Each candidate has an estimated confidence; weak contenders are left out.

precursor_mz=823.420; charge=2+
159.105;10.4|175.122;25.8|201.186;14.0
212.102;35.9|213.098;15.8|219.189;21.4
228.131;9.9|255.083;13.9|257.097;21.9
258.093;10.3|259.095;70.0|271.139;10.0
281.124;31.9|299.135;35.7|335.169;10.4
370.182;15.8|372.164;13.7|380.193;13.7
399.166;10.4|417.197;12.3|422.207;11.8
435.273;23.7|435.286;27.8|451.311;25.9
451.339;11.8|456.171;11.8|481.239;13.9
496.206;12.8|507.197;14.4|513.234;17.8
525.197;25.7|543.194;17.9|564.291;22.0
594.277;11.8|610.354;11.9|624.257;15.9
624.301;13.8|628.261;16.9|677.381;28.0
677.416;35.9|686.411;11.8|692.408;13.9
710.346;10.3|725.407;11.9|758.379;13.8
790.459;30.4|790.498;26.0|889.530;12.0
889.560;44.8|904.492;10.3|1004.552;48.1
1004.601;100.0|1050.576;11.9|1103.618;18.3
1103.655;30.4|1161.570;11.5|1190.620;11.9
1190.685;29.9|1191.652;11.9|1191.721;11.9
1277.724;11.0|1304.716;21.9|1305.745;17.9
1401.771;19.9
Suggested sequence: (ac)-SDPNSVDVILEFLR
Probability: 99%
Share of listed intensity explained: 27%
Backbone bonds with an ion: 7 of 13
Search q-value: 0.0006
Precursor neutral mass: 1644.825 Da
Order not fixed by the main ion series: S1-D2, V6-D7, V8-E11, F12-L13
Peak assignments: 175.122 (y1), 435.273 (y3), 889.560 (y7), 1103.655 (y9), 1190.685 (y10), 1304.716 (y11), 1401.771 (y12), 456.171 (b4), 543.194 (b5), 525.197 (b5-18), 624.257 (b6-18), 281.124 (internal PNS-18), 299.135 (internal PNS), 513.234 (internal PNSVD)

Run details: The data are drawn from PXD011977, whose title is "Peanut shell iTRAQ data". Origin (species): Arachis hypogaea. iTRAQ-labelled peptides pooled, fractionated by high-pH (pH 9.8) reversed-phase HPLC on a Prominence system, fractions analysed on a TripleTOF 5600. Experimental condition: run type: fraction series; material: shell; extract: high-pH reversed-phase peptide fraction; itraq channels: mixed treatment conditions. Enzyme: trypsin. Run on TripleTOF 5600.